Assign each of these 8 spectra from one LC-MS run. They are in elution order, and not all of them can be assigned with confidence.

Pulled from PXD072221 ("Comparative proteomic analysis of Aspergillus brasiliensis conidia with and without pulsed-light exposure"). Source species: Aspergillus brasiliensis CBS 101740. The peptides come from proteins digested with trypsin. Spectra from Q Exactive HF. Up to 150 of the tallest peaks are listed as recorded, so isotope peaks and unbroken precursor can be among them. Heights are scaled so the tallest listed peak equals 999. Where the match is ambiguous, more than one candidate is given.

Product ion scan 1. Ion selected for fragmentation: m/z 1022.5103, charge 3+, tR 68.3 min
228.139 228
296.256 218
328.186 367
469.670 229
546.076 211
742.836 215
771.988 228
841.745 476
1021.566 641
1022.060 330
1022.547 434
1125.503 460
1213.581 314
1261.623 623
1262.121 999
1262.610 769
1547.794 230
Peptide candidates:
  VVEVDPPEYGIVAQDTIIHC[Carbamidomethyl]EGEPIQR selected as M+2 (0.60)
  anything else (0.40)
Assigned peaks: 328.186 [b3+] | 1125.503 [y9+] | 1261.623 [y22++] | 1262.121 [y22++ iso1]

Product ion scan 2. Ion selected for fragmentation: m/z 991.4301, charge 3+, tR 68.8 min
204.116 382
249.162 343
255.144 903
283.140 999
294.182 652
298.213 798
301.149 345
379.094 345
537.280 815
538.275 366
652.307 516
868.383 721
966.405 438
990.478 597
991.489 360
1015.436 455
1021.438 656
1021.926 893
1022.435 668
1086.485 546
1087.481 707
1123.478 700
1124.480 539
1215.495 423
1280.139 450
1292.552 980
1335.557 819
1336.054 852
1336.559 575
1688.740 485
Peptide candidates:
  GGSVSSSYWQNEDETKEAFTDDGWFK selected as M+2 (0.90)
Assigned peaks: 283.140 [b4-H2O+] | 294.182 [y2+] | 301.149 [b4+] | 537.280 [y4+] | 652.307 [y5+] | 868.383 [y7+] | 966.405 [y16++] | 1015.436 [y8+] | 1021.438 [b10-H2O+] | 1021.926 [y17-NH3++] | 1022.435 [y17-NH3++ iso1] | 1086.485 [y9+] | 1087.481 [y9+ iso1] | 1123.478 [y18++] | 1335.557 [y22++] | 1336.054 [y22++ iso1] | 1336.559 [y22++ iso2] | 1688.740 [y14+]

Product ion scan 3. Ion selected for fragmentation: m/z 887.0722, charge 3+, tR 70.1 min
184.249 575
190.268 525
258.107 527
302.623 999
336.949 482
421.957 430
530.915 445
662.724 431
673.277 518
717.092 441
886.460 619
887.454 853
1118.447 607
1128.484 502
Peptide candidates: no confident match

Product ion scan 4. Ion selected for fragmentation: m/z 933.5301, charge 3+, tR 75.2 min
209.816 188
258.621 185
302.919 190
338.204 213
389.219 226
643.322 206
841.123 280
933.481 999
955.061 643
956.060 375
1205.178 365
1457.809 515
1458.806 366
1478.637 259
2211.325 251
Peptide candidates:
  IFQASDNIPLIKPFLLNVQTQNKR selected as M+1 (0.60)
  anything else (0.40)
Assigned peaks: 389.219 [b3+] | 955.061 [y16++] | 1205.178 [y21++] | 1457.809 [y12+] | 1458.806 [y12+ iso1]

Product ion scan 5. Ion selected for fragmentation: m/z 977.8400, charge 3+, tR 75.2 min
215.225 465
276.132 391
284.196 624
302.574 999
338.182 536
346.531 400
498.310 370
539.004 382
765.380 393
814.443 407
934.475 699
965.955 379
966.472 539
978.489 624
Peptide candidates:
  IGLIQFQLSPPKPDM[Oxidation]ENQIVVNDYR selected as M+1 (0.45)
  IGLIQFQLSPPKPDM[Oxidation]EN[Deamidated]QIVVNDYR (0.10)
  anything else (0.45)
The extra dalton could be deamidation or an isotope peak.
Assigned peaks, assuming the first: 284.196 [b3+] | 338.182 [y2+] | 765.380 [y6+] | 965.955 [y16++]

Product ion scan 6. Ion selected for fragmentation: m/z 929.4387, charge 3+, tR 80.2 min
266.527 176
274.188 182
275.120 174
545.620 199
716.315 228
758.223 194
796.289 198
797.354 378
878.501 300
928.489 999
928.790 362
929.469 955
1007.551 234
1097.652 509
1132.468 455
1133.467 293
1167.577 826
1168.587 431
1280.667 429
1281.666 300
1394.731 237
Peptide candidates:
  M[Oxidation]VHNGIEYGDMQ[Deamidated]LIC[Carbamidomethyl]EAYDILKR selected as M+1 (0.55)
  M[Oxidation]VHNGIEYGDMQLIC[Carbamidomethyl]EAYDILKR selected as M+2 (0.30)
  anything else (0.15)
The extra dalton could be deamidation or an isotope peak.
Assigned peaks, assuming the first: 797.354 [b7+] | 878.501 [y7+] | 1007.551 [y8+] | 1132.468 [b10+] | 1133.467 [b10+ iso1] | 1167.577 [y9+] | 1168.587 [y9+ iso1] | 1280.667 [y10+] | 1281.666 [y10+ iso1]

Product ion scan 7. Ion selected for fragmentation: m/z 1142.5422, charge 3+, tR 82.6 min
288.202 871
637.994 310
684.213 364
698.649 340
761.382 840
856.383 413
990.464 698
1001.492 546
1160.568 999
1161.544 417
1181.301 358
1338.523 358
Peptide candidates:
  VAGAALDVYPNEPAGNGDYFNQGLNDWATDLR selected as M+2 (0.45)
  VAGAALDVYPNEPAGN[Deamidated]GDYFNQGLNDWATDLR selected as M+1 (0.10)
  anything else (0.45)
The extra dalton could be deamidation or an isotope peak.
Assigned peaks, assuming the first: 288.202 [y2+] | 761.382 [y6+] | 990.464 [y8+] | 1160.568 [y10+]

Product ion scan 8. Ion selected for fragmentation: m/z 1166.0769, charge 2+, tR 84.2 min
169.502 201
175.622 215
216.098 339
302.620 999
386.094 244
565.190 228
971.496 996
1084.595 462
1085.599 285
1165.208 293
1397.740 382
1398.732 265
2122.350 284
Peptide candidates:
  TNWESSDLAEILPEEIEGAVK selected as M+1 (0.60)
  anything else (0.40)
Assigned peaks: 216.098 [b2+] | 971.496 [y9+] | 1084.595 [y10+] | 1085.599 [y10+ iso1] | 1397.740 [y13+] | 1398.732 [y13+ iso1]